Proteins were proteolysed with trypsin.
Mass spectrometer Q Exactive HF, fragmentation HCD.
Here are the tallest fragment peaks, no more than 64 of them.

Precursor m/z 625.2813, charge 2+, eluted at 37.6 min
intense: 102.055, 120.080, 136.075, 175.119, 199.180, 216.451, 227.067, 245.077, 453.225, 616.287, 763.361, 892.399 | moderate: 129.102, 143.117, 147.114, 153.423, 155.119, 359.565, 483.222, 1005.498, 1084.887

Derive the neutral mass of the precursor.
1248.548 Da, calculated as (m/z − 1.00728) × 2.

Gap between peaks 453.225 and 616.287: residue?
The interval measures 163.062 and matches tyrosine (Y), residue mass 163.063.

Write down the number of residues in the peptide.
The peptide is 9 residues long.

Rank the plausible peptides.
EDLEFYMFR (prob. 99%)

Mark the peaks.
175.119: y1; 453.225: y3; 616.287: y4; 763.361: y5; 892.399: y6; 1005.498: y7; 245.077: b2; 227.067: b2-H2O; 102.055: a1; 120.080: imm(F); 136.075: imm(Y)

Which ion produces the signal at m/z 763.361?
m/z 763.361 represents y5, namely the last 5 residues (FYMFR), charge 1+.

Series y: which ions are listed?
y1, y3, y4, y5, y6 and y7.

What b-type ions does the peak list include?
b2.